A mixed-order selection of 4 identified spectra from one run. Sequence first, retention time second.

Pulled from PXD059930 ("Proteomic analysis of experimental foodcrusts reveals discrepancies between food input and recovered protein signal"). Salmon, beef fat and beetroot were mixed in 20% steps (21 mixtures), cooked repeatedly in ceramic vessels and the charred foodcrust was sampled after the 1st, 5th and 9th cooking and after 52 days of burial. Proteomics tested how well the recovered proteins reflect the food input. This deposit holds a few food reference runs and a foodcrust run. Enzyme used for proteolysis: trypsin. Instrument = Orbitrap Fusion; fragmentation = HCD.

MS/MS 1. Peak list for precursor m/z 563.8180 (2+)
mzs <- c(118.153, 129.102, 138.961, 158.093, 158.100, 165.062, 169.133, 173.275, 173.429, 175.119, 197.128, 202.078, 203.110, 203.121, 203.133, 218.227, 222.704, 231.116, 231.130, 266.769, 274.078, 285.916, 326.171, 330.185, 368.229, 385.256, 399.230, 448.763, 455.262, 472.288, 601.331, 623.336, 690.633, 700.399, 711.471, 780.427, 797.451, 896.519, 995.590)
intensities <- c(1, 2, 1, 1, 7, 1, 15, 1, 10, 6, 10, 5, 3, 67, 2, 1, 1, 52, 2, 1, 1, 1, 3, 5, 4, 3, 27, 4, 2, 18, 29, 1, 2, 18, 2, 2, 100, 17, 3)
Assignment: MVVPVESPIR
Match confidence: 99%
Other contenders: none in contention
Explained peaks: y1-NH3 158.093, int VP-CO 169.133, y1 175.119, int VP 197.128, a2 203.121, b2 231.116, int PVE 326.171, b3 330.185, y3-NH3 368.229, y3 385.256, y7^2+ 399.230, y8^2+ 448.763, y4-NH3 455.262, y4 472.288, y5 601.331, int PVESPI 623.336, y6 700.399, y7-NH3 780.427, y7 797.451, y8 896.519, y9 995.590
tR = 34.9 min

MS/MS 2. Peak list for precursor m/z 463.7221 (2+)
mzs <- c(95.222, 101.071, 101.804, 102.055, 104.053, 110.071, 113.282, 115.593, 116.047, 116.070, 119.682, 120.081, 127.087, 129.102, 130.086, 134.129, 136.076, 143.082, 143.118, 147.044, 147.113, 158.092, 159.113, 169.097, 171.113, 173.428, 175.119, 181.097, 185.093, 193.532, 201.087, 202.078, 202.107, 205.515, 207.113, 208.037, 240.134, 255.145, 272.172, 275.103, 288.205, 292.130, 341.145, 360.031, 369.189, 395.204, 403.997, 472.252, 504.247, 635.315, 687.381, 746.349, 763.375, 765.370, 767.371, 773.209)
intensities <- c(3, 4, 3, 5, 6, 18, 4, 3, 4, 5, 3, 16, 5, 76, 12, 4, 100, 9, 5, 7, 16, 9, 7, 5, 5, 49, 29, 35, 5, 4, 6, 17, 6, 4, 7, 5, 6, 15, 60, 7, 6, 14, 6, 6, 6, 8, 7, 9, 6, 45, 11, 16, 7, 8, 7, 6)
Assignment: YQYAEPR
Match confidence: 98%
Other contenders: none in contention
Explained peaks: immonium Q 101.071, immonium E 102.055, immonium Y 136.076, y1-NH3 158.092, y1 175.119, int AE 201.087, y2-NH3 255.145, y2 272.172, b2-NH3 275.103, b2 292.130, y4 472.252, y5 635.315, y6-NH3 746.349, y6 763.375
tR = 29.1 min

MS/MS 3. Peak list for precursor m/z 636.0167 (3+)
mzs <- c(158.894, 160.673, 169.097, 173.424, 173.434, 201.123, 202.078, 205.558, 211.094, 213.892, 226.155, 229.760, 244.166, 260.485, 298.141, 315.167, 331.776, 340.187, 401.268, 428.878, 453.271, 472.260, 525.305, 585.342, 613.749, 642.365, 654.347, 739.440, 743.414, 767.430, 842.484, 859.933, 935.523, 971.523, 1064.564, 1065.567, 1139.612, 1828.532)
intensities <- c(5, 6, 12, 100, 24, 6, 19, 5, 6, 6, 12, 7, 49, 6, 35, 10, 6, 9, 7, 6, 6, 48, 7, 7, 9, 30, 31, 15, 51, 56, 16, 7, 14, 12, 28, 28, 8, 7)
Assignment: KGEPIEIPAEVTGLPMPK
Match confidence: 99%
Other contenders: none in contention
Explained peaks: b2-NH3 169.097, int VT 201.123, y2-H2O 226.155, y2 244.166, b3-NH3 298.141, b3 315.167, int EPI 340.187, int PIEI 453.271, y4 472.260, b5 525.305, y5 585.342, y6 642.365, b6 654.347, a7 739.440, y7 743.414, b7 767.430, y8 842.484, b9 935.523, y9 971.523, b10 1064.564, b10 iso1 1065.567, y11 1139.612
tR = 39.9 min

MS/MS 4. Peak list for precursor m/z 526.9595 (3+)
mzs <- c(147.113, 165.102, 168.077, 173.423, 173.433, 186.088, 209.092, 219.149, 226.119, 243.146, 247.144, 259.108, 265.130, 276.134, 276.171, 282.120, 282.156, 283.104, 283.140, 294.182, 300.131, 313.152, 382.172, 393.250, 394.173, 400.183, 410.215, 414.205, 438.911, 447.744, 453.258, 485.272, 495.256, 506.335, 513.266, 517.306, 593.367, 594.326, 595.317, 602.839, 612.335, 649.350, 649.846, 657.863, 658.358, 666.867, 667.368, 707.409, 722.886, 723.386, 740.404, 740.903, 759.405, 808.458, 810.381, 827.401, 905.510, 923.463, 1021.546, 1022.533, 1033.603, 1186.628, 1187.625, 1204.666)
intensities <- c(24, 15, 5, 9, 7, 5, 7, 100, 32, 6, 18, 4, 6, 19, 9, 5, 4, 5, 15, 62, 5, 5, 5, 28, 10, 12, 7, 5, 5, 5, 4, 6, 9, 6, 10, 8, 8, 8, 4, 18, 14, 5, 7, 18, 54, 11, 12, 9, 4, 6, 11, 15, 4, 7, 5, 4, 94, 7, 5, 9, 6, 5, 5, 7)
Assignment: VFQGNKPTNSIVFK
Match confidence: 99%
Other contenders: none in contention
Explained peaks: y1 147.113, int QG 186.088, a2 219.149, int NK 243.146, b2 247.144, int FQ 276.134, y2-H2O 276.171, y2 294.182, int QGN 300.131, int PTN 313.152, y3 393.250, int PTNS 400.183, y8^2+ 453.258, y4 506.335, int PTNSI 513.266, y9^2+ 517.306, y5 593.367, y11-NH3^2+ 594.326, y11^2+ 602.839, int PTNSIV 612.335, y12-H2O^2+ 657.863, y12-NH3^2+ 658.358, y12^2+ 666.867, y12^2+ iso1 667.368, y6 707.409, y13^2+ 740.404, y13^2+ iso1 740.903, y7 808.458, y8 905.510, y9 1033.603, b11 1186.628, b11 iso1 1187.625, y11 1204.666
tR = 30.2 min